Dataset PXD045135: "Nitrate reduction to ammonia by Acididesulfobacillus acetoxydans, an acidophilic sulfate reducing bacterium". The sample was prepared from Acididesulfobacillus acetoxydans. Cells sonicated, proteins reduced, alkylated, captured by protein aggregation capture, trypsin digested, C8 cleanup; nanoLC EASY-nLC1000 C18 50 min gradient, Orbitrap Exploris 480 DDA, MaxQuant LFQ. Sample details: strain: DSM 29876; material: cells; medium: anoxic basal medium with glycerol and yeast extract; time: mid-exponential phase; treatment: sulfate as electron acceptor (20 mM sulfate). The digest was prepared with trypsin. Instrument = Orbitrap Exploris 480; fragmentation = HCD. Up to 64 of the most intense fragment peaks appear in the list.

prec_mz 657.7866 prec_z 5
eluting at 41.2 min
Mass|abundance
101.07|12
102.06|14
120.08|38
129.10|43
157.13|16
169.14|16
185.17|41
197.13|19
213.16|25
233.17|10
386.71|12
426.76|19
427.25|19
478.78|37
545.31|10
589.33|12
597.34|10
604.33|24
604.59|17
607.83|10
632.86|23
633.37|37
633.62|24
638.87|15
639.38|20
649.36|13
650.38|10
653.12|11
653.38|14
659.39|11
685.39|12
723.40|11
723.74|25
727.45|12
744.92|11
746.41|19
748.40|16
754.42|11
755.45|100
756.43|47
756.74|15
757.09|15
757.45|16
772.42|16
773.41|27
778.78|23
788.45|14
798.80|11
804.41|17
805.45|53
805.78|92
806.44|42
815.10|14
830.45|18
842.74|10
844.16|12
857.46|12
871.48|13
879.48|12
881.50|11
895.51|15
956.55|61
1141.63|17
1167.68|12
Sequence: TGRIVEVPVGEALIGRVVNALGQPIDGKGEIK
Estimated probability: 0.60
Runners-up: something else (prob. 0.40)
Labelled peaks: b7 = 755.45, y9 = 956.55, y1-H2O = 129.10, y9²⁺ = 478.78, y23³⁺ = 778.78, y7 = 746.41, b8²⁺ = 426.76, y11 = 1141.63, immonium E = 102.06, y23²⁺ = 1167.68, y25³⁺ = 844.16, immonium Q = 101.07